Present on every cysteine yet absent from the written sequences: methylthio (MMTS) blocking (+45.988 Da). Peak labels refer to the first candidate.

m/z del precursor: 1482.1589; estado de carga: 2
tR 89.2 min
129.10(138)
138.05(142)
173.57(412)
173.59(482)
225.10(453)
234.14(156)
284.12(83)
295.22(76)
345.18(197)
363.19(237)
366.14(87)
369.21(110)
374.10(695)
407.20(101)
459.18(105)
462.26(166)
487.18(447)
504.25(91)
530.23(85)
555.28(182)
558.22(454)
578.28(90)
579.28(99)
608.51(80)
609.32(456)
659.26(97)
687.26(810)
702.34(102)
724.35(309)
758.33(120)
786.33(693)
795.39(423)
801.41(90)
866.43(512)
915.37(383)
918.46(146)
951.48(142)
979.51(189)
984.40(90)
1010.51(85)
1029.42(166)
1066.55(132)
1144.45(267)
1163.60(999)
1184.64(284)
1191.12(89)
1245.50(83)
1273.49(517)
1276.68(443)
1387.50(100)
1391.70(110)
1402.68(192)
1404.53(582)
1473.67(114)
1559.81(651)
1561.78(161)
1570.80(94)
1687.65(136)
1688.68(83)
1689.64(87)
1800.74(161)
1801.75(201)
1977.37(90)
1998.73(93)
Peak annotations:
  129.10 y1-H2O
  225.10 b2
  234.14 y2
  284.12 internal PAD
  345.18 y3-H2O
  363.19 y3
  369.21 internal PSLA
  374.10 b3
  459.18 a4
  462.26 y4
  487.18 b4
  530.23 a5
  555.28 internal PSLAAD
  558.22 b5
  609.32 y5
  659.26 a6
  687.26 b6
  724.35 y6
  786.33 b7
  795.39 y7
  866.43 y8
  915.37 b8
  979.51 y9
  984.40 b18-NH3(2+)
  1029.42 b9
  1066.55 y10
  1144.45 b10
  1163.60 y11
  1245.50 a11
  1273.49 b11
  1276.68 y12
  1387.50 b12-NH3
  1391.70 y13
  1404.53 b12
  1473.67 prec-NH3(2+)
  1559.81 y15
  1687.65 b15
  1800.74 b16
  1801.75 b16 isotope
Peptide matches:
#1 SHCIAEVENDEMPADLPSLAADFVESK 99%
PTMs: only the fixed ones; Elemental formula: C125H195N31O46S3; Calculated monoisotopic mass: 2962.3035 Da; Precursor mass error: -0.1 ppm; Share of listed intensity explained: 78%; Precursor neutral mass: 2962.303 Da

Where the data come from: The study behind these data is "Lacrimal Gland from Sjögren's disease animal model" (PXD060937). The material is from Mus musculus. The sample: material: lacrimal gland; strain: BALB/c; health: healthy control; time: 38 weeks of age; extract: urea lysate, S-Trap tryptic digest. Proteolysis was carried out with trypsin. The measurements used Orbitrap Fusion ETD as the mass spectrometer and HCD for fragmentation.